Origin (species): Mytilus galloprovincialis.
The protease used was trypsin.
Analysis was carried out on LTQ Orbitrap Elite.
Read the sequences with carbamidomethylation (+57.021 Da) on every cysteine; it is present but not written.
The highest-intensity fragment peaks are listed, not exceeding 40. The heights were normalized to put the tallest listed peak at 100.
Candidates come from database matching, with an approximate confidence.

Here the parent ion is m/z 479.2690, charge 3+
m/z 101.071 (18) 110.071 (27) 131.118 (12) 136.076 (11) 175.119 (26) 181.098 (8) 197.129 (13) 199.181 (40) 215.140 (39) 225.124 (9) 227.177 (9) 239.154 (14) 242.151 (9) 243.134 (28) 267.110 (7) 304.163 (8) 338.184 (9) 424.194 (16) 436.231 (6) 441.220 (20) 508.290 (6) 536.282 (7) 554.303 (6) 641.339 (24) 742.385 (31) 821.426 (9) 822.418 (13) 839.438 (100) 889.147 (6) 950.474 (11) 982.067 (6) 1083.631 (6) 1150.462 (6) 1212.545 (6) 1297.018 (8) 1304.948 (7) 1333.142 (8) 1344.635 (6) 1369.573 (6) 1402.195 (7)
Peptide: ILELQPTSLHER (high, 99%)
Mods: none | Calculated monoisotopic mass: 1434.7831 Da | Mass error: +1.5 ppm | Intensity explained: 77% | Cleavages seen: 8 of 11 | Protein match: D-fructose-1,6-bisphosphate 1-phosphohydrolase (MGAL_10B007825, A0A8B6DL23) | Residues: 167-178 | Species: Mytilus galloprovincialis | Precursor neutral mass: 1434.785 Da | Order not shown by the fragments: E3-Q5
Ions assigned: 101.071 -> imm(Q), 110.071 -> imm(H), 175.119 -> y1, 199.181 -> a2, 215.140 -> internal-LE-CO, 225.124 -> internal-LE-H2O, 227.177 -> b2, 242.151 -> internal-LQ, 243.134 -> internal-LE, 267.110 -> internal-HE, 304.163 -> y2, 338.184 -> internal-SLH, 424.194 -> y3-NH3, 441.220 -> y3, 536.282 -> internal-PTSLH, 554.303 -> y4, 641.339 -> y5, 742.385 -> y6, 821.426 -> y7-H2O, 822.418 -> y7-NH3, 839.438 -> y7, 950.474 -> y8-NH3